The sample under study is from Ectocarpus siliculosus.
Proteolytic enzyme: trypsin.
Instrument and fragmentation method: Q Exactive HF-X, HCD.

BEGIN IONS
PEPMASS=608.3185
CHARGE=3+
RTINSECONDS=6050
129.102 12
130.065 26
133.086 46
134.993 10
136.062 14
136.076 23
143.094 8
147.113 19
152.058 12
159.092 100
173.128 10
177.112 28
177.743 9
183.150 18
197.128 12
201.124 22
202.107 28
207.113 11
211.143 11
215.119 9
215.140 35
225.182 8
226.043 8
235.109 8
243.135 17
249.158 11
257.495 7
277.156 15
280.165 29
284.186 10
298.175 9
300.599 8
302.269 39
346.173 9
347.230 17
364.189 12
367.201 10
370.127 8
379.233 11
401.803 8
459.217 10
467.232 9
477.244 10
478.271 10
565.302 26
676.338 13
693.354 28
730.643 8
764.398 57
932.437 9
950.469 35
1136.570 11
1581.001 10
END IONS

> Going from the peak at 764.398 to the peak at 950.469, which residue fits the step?
The separation is 186.071, consistent with tryptophan (W) at residue mass 186.079.

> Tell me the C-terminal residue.
Lysine, symbol K.

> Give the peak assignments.
y1 +K = 147.113 | y3 +SI = 347.230 | y4 +M = 478.271 | y5 +S = 565.302 | y6 +Q = 693.354 | y7 +A = 764.398 | y8 +W = 950.469 | y10 +SV = 1136.570 | b2 +EL = 243.135 | y1-18 = 129.102 | y6-17 = 676.338 | y8-17(2+) = 467.232 | b4-18 = 459.217 | a2 = 215.140 | internal-LS-28 = 173.128 | internal-PL-28 = 183.150 | internal-LS = 201.124 | internal-FS-28 = 207.113 | internal-PL = 211.143 | internal-FS = 235.109 | internal-SPL-18 = 280.165 | internal-SPL = 298.175 | imm. W = 159.092

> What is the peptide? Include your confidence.
  ELFSPLSVWAQSMSIK (prob. 99%)

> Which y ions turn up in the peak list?
y1, y3, y4, y5, y6, y7, y8 and y10.

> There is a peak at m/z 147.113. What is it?
Identity of m/z 147.113: y1 - the last residue (K), charge 1+.

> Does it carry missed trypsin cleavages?
Count: 0.